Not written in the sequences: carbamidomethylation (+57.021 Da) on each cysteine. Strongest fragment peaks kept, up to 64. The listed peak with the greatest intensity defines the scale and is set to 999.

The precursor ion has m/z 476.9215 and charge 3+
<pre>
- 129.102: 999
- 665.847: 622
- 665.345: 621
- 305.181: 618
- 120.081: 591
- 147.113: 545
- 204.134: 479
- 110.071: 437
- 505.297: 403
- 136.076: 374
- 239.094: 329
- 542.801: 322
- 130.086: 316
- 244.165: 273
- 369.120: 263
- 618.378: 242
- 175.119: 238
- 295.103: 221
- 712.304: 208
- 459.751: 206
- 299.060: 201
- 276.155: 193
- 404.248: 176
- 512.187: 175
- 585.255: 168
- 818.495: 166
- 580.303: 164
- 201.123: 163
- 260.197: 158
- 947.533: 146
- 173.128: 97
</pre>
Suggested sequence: VGGMHETVLTVTGK (99%)
Monoisotopic mass: 1427.7442 Da; Protein match: Supervillin (SVIL, O95425); Position in protein: 1281-1294; Protein's organism: Homo sapiens; Order not shown by the fragments: G2-M4
Fragment ions:
immonium H	110.071
a2	129.102
y1-NH3	130.086
y1	147.113
int. TV-CO	173.128
int. TV	201.123
y2	204.134
y3	305.181
y4	404.248
y5	505.297
y10++	542.801
y6	618.378
y13++	665.345
y13++ M+1	665.847
b7	712.304
y8	818.495
y9	947.533

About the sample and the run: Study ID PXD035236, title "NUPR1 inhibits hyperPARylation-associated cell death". Species sampled: Homo sapiens. Experimental condition: strain: MiaPaCa-2; material: cell lysate immunoprecipitate; genotype: Flag-NUPR1 overexpression; treatment: glucose starvation; time: 24 h; extract: anti-Flag immunoprecipitation. The sample was digested using trypsin. Mass spectrometer: Q Exactive Plus. Fragmentation method: HCD.